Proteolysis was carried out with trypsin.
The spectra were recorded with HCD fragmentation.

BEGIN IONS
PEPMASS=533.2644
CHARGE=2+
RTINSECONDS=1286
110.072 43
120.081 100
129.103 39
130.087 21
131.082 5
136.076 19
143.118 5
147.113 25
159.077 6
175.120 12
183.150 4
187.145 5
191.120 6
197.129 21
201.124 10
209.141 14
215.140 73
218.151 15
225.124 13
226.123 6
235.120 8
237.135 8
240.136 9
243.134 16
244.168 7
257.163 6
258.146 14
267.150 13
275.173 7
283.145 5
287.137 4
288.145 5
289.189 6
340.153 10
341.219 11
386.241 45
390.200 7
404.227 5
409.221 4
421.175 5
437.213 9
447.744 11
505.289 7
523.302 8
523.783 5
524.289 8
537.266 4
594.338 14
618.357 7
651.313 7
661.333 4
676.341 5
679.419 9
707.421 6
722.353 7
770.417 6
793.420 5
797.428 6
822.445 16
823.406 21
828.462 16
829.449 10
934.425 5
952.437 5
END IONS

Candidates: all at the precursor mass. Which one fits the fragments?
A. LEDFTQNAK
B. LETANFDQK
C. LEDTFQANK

Answer: B

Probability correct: 0.99
Identified fragments: Imm-F (120.081); a2 (215.140); y1-H2O (129.103); y1 (147.113); y7 (823.406); y1-NH3 (130.087); b2 (243.134); y2-NH3 (258.146); b2-H2O (225.124); y6 (722.353); y3 (390.200); y2 (275.173); y5 (651.313); y2-H2O (257.163); y8-H2O (934.425); y8 (952.437); b6 (676.341); y4 (537.266); int(TAN) (287.137)
Another precursor seems to contribute: ELDIAHPAAK/2 at m/z 532.79, with y2 (218.151); y3 (289.189); y4 (386.241); y5 (523.302); y6 (594.338); y7 (707.421); y8 (822.445)